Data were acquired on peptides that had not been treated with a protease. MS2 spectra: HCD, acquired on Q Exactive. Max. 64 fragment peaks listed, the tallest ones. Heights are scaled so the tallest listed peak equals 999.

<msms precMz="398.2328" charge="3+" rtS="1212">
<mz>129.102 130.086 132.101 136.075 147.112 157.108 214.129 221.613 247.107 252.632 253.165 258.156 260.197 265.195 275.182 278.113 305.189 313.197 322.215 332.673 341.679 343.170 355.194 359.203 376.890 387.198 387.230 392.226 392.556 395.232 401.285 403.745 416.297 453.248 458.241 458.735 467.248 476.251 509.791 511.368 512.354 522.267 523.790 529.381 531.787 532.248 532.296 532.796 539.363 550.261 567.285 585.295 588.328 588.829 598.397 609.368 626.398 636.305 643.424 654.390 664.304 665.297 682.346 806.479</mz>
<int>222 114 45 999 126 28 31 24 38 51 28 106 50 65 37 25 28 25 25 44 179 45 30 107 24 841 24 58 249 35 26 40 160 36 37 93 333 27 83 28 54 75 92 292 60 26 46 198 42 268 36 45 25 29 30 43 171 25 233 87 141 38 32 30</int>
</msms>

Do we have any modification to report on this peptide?
None.

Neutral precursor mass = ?
Subtract 1.00728 from the m/z and multiply the result by 3: 1191.677 Da.

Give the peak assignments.
y1-H2O 129.10 | y1-NH3 130.09 | immonium Y 136.08 | y1 147.11 | b2 258.16 | y2 260.20 | y4 2+ 265.20 | int. YN 278.11 | y5 2+ 322.22 | a3 359.20 | b3 387.20 | p-H2O 3+ 392.23 | p-NH3 3+ 392.56 | y6-NH3 2+ 395.23 | y6 2+ 403.75 | y3 416.30 | b7-H2O 2+ 458.24 | b7-NH3 2+ 458.74 | b7 2+ 467.25 | y8-H2O 2+ 509.79 | y4-H2O 511.37 | y4-NH3 512.35 | a4 522.27 | b8 2+ 523.79 | y4 529.38 | b4-H2O 532.25 | b4 550.26 | y5-NH3 626.40 | a5 636.31 | y5 643.42 | b5 664.30 | y6 806.48

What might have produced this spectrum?
RTEYNLRLK 99%